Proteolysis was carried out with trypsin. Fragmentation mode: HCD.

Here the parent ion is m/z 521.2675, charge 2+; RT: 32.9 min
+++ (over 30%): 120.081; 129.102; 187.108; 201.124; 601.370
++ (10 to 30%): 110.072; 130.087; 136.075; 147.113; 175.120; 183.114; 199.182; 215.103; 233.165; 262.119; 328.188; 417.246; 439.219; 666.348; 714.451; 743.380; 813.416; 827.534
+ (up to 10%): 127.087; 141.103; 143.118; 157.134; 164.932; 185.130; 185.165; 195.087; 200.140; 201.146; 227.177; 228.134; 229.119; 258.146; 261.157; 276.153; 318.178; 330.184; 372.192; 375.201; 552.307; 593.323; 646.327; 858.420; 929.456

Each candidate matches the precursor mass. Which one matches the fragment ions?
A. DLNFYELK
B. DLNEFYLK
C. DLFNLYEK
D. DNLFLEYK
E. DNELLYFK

C, DLFNLYEK.

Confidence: confident
Annotation:
- a2, 201.124
- imm(F), 120.081
- y1-H2O, 129.102
- y1, 147.113
- imm(Y), 136.075
- y6, 813.416
- int FN, 262.119
- y5, 666.348
- y3, 439.219
- y1-NH3, 130.087
- b2, 229.119
- y2, 276.153
- int LFN, 375.201
- int NL-CO, 200.140
- y4, 552.307
- int NL, 228.134
- y2-H2O, 258.146